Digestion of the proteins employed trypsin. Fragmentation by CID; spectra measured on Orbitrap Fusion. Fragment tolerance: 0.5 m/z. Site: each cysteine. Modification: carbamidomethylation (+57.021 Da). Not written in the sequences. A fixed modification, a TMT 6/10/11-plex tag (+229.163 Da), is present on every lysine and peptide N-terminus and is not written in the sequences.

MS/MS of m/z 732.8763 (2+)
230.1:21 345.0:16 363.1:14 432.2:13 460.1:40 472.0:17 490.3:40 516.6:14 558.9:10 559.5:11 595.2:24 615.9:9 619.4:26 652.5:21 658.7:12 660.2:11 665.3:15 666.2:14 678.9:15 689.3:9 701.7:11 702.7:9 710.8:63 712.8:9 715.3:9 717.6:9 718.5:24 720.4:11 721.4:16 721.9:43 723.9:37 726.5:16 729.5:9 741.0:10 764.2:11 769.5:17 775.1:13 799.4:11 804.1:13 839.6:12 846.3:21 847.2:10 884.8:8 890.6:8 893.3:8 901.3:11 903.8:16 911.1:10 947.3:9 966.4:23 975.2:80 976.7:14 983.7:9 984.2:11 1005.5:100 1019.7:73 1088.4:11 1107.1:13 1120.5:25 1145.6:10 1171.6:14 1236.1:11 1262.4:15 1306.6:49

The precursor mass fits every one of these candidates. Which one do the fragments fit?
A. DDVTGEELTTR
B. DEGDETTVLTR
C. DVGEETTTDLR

A: DDVTGEELTTR. b and y ions that find a matching peak: 12 for A, 3 for B and 2 for C.

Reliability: 99%
Annotated peaks: 490.3 = y4, 619.4 = y5, 1005.5 = y9, 1120.5 = y10, 345.0 = b1, 460.1 = b2, 660.2 = b4, 846.3 = b6, 975.2 = b7, 1088.4 = b8, 1171.6 = b9-18, 432.2 = a2, 723.9 = parent-18(2+), 847.2 = b6+i